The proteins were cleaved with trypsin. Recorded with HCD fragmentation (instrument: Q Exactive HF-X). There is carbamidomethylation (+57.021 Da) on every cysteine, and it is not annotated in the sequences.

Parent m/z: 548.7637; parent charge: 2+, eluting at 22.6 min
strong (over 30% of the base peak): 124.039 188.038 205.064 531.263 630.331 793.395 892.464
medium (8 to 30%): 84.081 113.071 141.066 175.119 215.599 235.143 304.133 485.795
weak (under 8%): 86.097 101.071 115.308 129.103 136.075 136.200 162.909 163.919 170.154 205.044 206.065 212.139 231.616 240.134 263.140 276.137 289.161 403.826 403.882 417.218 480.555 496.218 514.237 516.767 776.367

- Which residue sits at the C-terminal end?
  Arginine, written R.

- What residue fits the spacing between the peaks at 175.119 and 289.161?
  Observed 114.042, residue mass 114.043, matched to asparagine (N).

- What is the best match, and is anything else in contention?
  - GM[Oxidation]VYVNQNR: very strong

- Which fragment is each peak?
  y1 +R	175.119
y2 +N	289.161
y3 +Q	417.218
y4 +N	531.263
y5 +V	630.331
y6 +Y	793.395
y7 +V	892.464
b2 +GM[Oxidation]	205.064
b3 +V	304.133
y4-NH3	514.237
y6-NH3	776.367
b2-CH4SO	141.066
b3-CH4SO	240.134
a3	276.137
precursor-CH4SO++	516.767
internal VY-CO	235.143
internal VY	263.140
imm Q	101.071
imm Y	136.075